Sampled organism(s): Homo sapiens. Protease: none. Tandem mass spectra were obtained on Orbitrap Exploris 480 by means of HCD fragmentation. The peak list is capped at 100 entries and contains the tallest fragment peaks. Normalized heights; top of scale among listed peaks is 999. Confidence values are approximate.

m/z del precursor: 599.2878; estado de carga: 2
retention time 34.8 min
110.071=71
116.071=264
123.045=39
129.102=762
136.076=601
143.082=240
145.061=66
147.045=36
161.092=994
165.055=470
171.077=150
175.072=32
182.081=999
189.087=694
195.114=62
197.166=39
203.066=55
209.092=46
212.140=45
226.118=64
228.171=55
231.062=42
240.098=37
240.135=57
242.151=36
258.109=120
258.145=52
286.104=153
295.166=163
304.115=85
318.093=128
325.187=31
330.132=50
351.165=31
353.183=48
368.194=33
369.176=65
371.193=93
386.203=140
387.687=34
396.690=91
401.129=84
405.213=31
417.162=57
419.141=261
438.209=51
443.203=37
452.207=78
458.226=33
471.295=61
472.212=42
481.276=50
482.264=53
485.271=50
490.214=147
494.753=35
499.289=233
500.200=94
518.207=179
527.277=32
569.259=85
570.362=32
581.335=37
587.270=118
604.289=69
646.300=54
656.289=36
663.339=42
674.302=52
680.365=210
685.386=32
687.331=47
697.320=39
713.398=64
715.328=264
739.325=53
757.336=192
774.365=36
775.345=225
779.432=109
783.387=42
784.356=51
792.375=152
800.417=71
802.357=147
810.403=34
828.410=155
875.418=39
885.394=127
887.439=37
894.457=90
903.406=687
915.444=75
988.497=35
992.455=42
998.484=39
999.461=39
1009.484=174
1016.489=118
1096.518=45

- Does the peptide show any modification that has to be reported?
  No, there is none to report.

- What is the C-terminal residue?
  Y, tyrosine.

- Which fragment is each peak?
  182.08 y(1)
161.09 a(2)
189.09 b(2)
903.41 b(8)
136.08 imm. Y
419.14 b(4)
499.29 internal KEQI
775.35 b(7)
680.37 y(5)
757.34 b(7)-H2O
518.21 b(5)
1009.48 y(8)
295.17 y(2)
286.10 b(3)-H2O
171.08 b(2)-H2O
490.21 a(5)
386.20 internal KEQ
318.09 internal SDD
885.39 b(8)-H2O
258.11 internal EQ
1016.49 b(9)
779.43 y(6)
500.20 b(5)-H2O
371.19 internal EQI
894.46 y(7)
304.12 b(3)
401.13 b(4)-H2O
452.21 b(8) 2+
417.16 internal SDDV
240.14 internal KE-H2O
228.17 internal VK
203.07 internal SD
646.30 b(6)
258.15 internal KE
330.13 internal DDV
485.27 internal VKEQ
353.18 internal EQI-H2O
1096.52 y(9)
663.34 y(5)-NH3
231.06 internal DD
992.46 y(8)-NH3
999.46 b(9)-NH3
998.48 b(9)-H2O
240.10 internal EQ-H2O
443.20 b(8)-H2O 2+
242.15 internal QI
988.50 a(9)
458.23 internal DDVK
368.19 internal KEQ-H2O
175.07 internal SD-CO
405.21 y(3)-H2O

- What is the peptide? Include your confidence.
  TSDDVKEQIY, 0.99

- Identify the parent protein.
  Small ribosomal subunit protein uS15 (RPS13, P62277), residues 29 to 38.

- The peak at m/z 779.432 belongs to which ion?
  m/z 779.432 represents y(6), namely the last 6 residues (VKEQIY), charge 1+.

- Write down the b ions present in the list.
  b2, b3, b4, b5, b6, b7, b8 and b9.

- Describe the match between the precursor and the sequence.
  Theory gives m/z 599.2853; the error is then +4.1 ppm.